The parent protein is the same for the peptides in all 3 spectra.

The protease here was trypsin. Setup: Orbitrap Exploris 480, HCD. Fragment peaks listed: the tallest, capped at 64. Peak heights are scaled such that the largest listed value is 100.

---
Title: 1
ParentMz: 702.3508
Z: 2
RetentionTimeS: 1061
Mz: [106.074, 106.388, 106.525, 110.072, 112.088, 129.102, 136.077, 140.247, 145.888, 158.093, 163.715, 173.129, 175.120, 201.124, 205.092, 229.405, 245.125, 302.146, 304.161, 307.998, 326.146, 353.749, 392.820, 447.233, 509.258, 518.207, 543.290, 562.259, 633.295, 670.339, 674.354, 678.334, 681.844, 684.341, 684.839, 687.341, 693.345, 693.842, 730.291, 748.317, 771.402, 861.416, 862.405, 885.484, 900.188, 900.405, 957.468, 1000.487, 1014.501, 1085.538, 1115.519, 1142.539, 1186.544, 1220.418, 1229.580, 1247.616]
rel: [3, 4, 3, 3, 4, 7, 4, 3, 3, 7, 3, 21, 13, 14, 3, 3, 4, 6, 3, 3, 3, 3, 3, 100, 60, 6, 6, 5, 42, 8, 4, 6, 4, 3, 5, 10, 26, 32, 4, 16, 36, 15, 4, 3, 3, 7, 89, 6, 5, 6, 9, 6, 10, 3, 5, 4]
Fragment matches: 175.12 = y1, 447.23 = y5, 562.26 = y6, 633.30 = y7, 748.32 = y8, 861.42 = y9, 509.26 = y10++, 201.12 = b2, 543.29 = b5, 771.40 = b7, 957.47 = b9, 1014.50 = b10, 1085.54 = b11, 1142.54 = b12, 1229.58 = b13, 158.09 = y1-NH3, 245.13 = y2-NH3, 302.15 = y3-NH3, 1000.49 = y10-NH3, 1115.52 = y11-NH3, 1186.54 = y12-NH3, 173.13 = a2, 693.35 = precursor-H2O++, 693.84 = precursor-NH3++, 112.09 = imm(R-NH3)
Peptide: SLADRLDADGAGSR (confidence 99%)

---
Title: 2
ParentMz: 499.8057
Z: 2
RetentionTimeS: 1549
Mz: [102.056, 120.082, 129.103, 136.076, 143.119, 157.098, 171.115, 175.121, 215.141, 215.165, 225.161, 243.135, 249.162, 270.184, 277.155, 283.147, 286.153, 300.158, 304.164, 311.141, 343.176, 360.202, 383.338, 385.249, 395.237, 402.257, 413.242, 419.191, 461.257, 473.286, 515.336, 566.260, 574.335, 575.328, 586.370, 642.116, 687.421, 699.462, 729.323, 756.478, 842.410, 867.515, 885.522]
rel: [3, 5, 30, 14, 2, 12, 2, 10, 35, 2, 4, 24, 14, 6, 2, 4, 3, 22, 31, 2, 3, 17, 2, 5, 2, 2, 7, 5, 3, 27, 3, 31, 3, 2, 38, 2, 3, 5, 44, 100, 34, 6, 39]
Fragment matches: 175.12 = y1, 360.20 = y3, 473.29 = y4, 586.37 = y5, 699.46 = y6, 756.48 = y7, 885.52 = y8, 243.14 = b2, 300.16 = b3, 413.24 = b4, 286.15 = y2-NH3, 343.18 = y3-NH3, 867.52 = y8-H2O, 215.14 = a2, 385.25 = a4, 143.12 = internal GL-CO, 171.12 = internal GL, 102.06 = imm(E)
Peptide: IEGLLLGQR (confidence 99%)
Apparently also in the isolation window: GVLYFDER/2 at m/z 499.75, with 157.10 = b2, 270.18 = b3, 304.16 = y2, 419.19 = y3, 566.26 = y4, 729.32 = y5, 842.41 = y6

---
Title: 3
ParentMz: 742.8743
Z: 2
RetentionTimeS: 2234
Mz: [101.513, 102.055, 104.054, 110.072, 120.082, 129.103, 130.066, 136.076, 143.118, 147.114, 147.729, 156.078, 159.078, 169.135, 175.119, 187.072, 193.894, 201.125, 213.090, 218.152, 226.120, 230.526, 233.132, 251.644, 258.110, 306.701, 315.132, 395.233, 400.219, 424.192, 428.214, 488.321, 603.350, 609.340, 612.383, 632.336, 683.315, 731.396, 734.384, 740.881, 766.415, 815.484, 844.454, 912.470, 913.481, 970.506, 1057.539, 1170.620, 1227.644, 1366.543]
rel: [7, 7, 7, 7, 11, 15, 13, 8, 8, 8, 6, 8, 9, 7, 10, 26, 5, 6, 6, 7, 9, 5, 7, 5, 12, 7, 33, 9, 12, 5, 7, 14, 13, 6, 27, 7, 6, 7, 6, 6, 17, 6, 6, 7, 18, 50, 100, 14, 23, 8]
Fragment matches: 175.12 = y1, 488.32 = y4, 603.35 = y5, 766.42 = y6, 913.48 = y7, 970.51 = y8, 1057.54 = y9, 1170.62 = y10, 1227.64 = y11, 187.07 = b2, 258.11 = b3, 315.13 = b4, 428.21 = b5, 159.08 = a2, 400.22 = a5, 201.13 = internal LS, 120.08 = imm(F), 136.08 = imm(Y)
Peptide: DAAGLSGFYDTVLR (confidence 99%)

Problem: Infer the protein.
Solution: Uncharacterized protein (C3Y92_18380, A0A4P6HP86, Solidesulfovibrio carbinolicus).

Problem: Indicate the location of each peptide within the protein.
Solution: IEGLLLGQR (176-184), SLADRLDADGAGSR (195-208), DAAGLSGFYDTVLR (209-222).

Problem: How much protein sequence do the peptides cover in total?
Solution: A total of 37 of 276 residues (13%).